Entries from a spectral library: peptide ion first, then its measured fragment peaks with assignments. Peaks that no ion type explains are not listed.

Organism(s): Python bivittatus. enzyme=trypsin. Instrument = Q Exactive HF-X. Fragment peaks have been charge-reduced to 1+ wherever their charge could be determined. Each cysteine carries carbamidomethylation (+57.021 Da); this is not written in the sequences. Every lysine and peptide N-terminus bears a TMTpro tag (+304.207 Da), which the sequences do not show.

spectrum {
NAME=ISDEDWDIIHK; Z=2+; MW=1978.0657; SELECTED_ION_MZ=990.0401
(110.072 | 11) "Imm-H",
(305.214 | 25) "whole tag",
(390.303 | 7) "a1",
(418.298 | 22) "b1",
(451.320 | 47) "y1",
(588.379 | 49) "y2",
(620.357 | 14) "b3",
(701.462 | 19) "y3",
(749.400 | 5) "b4",
(814.546 | 15) "y4",
(864.426 | 25) "b5",
(929.573 | 5) "y5",
(1115.652 | 16) "y6",
(1165.533 | 45) "b7",
(1230.677 | 4) "y7",
(1278.617 | 28) "b8",
(1359.724 | 8) "y8",
(1391.701 | 22) "b9",
(1528.758 | 10) "b10",
(1561.779 | 12) "y10",
(1979.070 | 100) "prec"
}
Reliability: 99%

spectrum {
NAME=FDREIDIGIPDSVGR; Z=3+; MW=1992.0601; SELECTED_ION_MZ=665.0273
(120.081 | 5) "Imm-F",
(158.092 | 6) "y1-NH3",
(175.119 | 15) "y1",
(213.087 | 5) "int. PD",
(215.114 | 5) "y2-NH3",
(300.119 | 6) "int. PDS",
(418.241 | 48) "y4",
(567.310 | 5) "b2",
(630.319 | 26) "y6",
(800.426 | 12) "y8",
(835.428 | 7) "b4-NH3",
(913.511 | 36) "y9",
(1028.538 | 7) "y10",
(1063.537 | 5) "b6-NH3",
(1080.565 | 38) "b6",
(1250.670 | 21) "b8",
(1335.760 | 10) "a9",
(1363.754 | 17) "b9",
(1426.765 | 15) "y13",
(1575.834 | 16) "b11",
(1993.067 | 100) "prec"
}
Reliability: 99%